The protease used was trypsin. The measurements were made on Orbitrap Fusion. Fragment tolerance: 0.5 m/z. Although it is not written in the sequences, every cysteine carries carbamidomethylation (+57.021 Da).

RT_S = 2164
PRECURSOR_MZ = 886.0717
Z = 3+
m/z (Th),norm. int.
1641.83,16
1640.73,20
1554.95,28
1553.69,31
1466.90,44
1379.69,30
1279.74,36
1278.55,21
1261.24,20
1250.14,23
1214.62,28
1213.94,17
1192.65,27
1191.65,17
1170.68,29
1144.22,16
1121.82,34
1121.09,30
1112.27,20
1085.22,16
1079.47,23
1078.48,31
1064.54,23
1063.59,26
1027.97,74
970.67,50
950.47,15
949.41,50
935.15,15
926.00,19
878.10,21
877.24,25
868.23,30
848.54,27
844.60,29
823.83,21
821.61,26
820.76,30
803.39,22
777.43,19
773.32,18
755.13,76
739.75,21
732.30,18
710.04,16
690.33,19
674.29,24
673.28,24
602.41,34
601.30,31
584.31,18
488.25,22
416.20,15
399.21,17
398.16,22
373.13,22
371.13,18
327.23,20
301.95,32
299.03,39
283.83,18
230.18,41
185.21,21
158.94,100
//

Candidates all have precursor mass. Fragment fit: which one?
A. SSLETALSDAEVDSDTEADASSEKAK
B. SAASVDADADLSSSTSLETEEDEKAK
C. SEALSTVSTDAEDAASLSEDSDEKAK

B, i.e. SAASVDADADLSSSTSLETEEDEKAK. Match counts for b and y ions: 1 for A, 24 for B and 5 for C.

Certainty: almost certain
Assignments: [(158.94, "b2"), (1027.97, "y19++"), (970.67, "y18++"), (949.41, "y8"), (1466.90, "y13"), (230.18, "b3"), (602.41, "b7"), (301.95, "b7++"), (1078.48, "y9"), (1553.69, "y14"), (1379.69, "y12"), (820.76, "y15++"), (1121.09, "y21++"), (1170.68, "y22++"), (848.54, "y7"), (1063.59, "y20++"), (1079.47, "y9 iso1"), (398.16, "b5-H2O"), (1278.55, "y11"), (1640.73, "y15"), (1112.27, "y21-H2O++"), (777.43, "y14++"), (926.00, "y17-H2O++"), (584.31, "b7-H2O"), (1191.65, "y10"), (1213.94, "y23++"), (1641.83, "y15 iso1"), (935.15, "y17++"), (416.20, "b5"), (950.47, "y8 iso1")]